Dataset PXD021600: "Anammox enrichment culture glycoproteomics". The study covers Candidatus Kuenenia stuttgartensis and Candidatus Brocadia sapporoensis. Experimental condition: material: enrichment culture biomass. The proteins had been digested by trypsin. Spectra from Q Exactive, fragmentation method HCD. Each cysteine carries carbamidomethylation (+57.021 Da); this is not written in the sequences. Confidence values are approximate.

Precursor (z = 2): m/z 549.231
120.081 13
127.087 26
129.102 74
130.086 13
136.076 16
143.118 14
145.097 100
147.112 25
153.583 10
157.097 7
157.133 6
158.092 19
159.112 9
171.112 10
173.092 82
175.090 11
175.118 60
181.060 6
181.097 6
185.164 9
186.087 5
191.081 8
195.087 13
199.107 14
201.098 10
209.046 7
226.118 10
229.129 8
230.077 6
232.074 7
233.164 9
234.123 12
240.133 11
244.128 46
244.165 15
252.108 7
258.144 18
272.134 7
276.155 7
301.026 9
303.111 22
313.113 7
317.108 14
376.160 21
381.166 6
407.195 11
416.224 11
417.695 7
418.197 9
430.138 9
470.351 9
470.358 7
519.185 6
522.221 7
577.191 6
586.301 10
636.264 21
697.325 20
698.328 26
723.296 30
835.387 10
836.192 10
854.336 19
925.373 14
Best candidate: TAAMSGGDMEK - secure, 99%
PTMs: none | Chemical formula: C42H72N12O18S2 | Theoretical neutral mass: 1096.4529 Da | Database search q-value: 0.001 | Order not fixed by the main ion series: T1-A2
Fragment assignments:
120.081 13 n/a
127.087 26 n/a
129.102 74 y1-H2O+
130.086 13 y1-NH3+
136.076 16 n/a
143.118 14 n/a
145.097 100 a2+
147.112 25 y1+
153.583 10 n/a
157.097 7 n/a
157.133 6 n/a
158.092 19 n/a
159.112 9 n/a
171.112 10 n/a
173.092 82 b2+
175.090 11 n/a
175.118 60 n/a
181.060 6 n/a
181.097 6 n/a
185.164 9 n/a
186.087 5 n/a
191.081 8 n/a
195.087 13 n/a
199.107 14 n/a
201.098 10 n/a
209.046 7 n/a
226.118 10 b3-H2O+
229.129 8 n/a
230.077 6 internal GGD
232.074 7 n/a
233.164 9 n/a
234.123 12 n/a
240.133 11 n/a
244.128 46 b3+
244.165 15 n/a
252.108 7 n/a
258.144 18 y2-H2O+
272.134 7 n/a
276.155 7 y2+
301.026 9 n/a
303.111 22 n/a
313.113 7 n/a
317.108 14 internal SGGD
376.160 21 n/a
381.166 6 n/a
407.195 11 y3+
416.224 11 n/a
417.695 7 n/a
418.197 9 n/a
430.138 9 n/a
470.351 9 n/a
470.358 7 n/a
519.185 6 n/a
522.221 7 y4+
577.191 6 n/a
586.301 10 n/a
636.264 21 y6+
697.325 20 n/a
698.328 26 n/a
723.296 30 y7+
835.387 10 n/a
836.192 10 n/a
854.336 19 y8+
925.373 14 y9+